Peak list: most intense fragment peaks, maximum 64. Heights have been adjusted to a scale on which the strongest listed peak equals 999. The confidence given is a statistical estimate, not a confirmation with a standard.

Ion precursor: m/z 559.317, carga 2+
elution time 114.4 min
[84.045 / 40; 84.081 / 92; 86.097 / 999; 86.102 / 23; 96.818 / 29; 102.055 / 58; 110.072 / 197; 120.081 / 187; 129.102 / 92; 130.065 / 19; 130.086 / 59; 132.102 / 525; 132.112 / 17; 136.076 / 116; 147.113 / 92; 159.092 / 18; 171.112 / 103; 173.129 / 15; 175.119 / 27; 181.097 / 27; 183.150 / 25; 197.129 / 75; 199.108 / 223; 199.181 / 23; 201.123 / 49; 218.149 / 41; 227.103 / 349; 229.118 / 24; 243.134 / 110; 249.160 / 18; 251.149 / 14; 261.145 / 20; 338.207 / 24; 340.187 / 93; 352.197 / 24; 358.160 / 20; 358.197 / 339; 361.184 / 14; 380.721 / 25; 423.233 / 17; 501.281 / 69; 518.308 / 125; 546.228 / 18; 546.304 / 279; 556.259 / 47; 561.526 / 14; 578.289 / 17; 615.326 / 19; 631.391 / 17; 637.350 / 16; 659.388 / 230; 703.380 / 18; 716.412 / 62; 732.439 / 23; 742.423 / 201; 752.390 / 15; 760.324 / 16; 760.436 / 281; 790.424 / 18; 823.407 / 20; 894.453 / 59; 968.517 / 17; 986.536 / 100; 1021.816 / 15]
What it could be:
1. (pyro)-QILAHLTPEL | 0.99
Modifications: cyclisation to pyroglutamate on the N-terminus; Molecular formula: C52H84N12O15; Calculated monoisotopic mass: 1116.6179 Da; Backbone bonds with an ion: 6 of 9; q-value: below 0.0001; From protein: High frequency lysogenization protein HflD (hflD, Q8X736)
Ions assigned: 84.045 a1, 86.097 immonium L/I, 102.055 immonium E, 110.072 immonium H, 132.102 y1, 171.112 int TP-CO, 181.097 int TP-H2O, 197.129 a2, 199.108 int TP, 227.103 int PE, 243.134 y2-H2O, 251.149 int HL, 261.145 y2, 338.207 b3, 340.187 y3-H2O, 352.197 int HLT, 358.197 y3, 380.721 b7++, 423.233 int AHLT, 518.308 a5, 546.304 b5, 631.391 a6, 659.388 b6, 732.439 a7, 742.423 b7-H2O, 760.436 b7, 968.517 b9-H2O, 986.536 b9

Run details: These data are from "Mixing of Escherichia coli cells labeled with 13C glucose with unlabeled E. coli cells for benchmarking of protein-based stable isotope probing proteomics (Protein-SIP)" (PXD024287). The material is from Escherichia coli. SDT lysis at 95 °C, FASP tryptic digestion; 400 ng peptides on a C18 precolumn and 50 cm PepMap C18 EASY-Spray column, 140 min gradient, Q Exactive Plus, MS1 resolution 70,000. Conditions of this sample: strain: K-12; material: cell pellet; medium: M9 minimal medium with glucose. Digestion was done with trypsin. Instrument = Q Exactive Plus; fragmentation = HCD.